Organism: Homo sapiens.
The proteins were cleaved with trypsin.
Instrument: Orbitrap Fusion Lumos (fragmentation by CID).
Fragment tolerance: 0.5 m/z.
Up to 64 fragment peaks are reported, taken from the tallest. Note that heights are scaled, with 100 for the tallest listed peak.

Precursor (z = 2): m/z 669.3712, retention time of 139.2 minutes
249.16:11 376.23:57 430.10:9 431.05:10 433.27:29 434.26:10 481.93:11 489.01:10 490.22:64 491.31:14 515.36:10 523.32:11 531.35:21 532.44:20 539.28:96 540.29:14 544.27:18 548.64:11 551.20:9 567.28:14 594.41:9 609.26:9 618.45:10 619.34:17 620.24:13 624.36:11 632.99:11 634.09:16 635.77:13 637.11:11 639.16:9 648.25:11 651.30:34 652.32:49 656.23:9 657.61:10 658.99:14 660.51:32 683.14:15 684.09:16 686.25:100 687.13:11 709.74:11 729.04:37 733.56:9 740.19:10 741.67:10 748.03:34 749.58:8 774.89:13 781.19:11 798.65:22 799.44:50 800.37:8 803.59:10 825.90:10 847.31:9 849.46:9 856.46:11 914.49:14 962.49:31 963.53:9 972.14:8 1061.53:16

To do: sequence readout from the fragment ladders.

From precursor m/z 669.3712 and charge 2+, the neutral mass comes to 1336.728 Da.

y series, reading in from the C-terminus, initial value water plus a proton (19.018):
y1 376.23: +357.21 = K(+229.16)
y2 539.28: +163.05 = Y
y3 686.25: +146.97 = F
y4 799.44: +113.19 = L/I
y5 914.49: +115.05 = D
y6 1061.53: +147.04 = F
From the end of the y ladder to the whole peptide (MH+): 276.21 = tentatively E + F, or E + M(+15.99), or L/I + Y, order unknown

b series read N-terminus first; origin at a proton (1.007):
b? 652.32: +651.31 = a gap (residues unknown)
b? 962.49: +310.17 = tentatively F + Y, or M(+15.99) + Y, order unknown
Beyond the last b ion, up to the whole peptide (MH+, less water): 357.23 = K(+229.16)

Sequence with mass gaps: [gap 276.21]FDLFYK(+229.16). Leu and Ile weigh the same, so both are written L.

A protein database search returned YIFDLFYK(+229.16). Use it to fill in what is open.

276.21 = YI (calculated 276.147)
The whole peptide comes to 1336.727 Da, against 1336.728 measured.

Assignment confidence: 0.99
Interpreted peaks: a_2 at 249.16; y_1 at 376.23; y_6++ at 531.35; y_2 at 539.28; y_2 M+1 at 540.29; b_5 at 652.32; p-H2O++ at 660.51; y_3 at 686.25; y_3 M+1 at 687.13; y_4 at 799.44; y_4 M+1 at 800.37; y_5 at 914.49; b_7 at 962.49; b_7 M+1 at 963.53; y_6 at 1061.53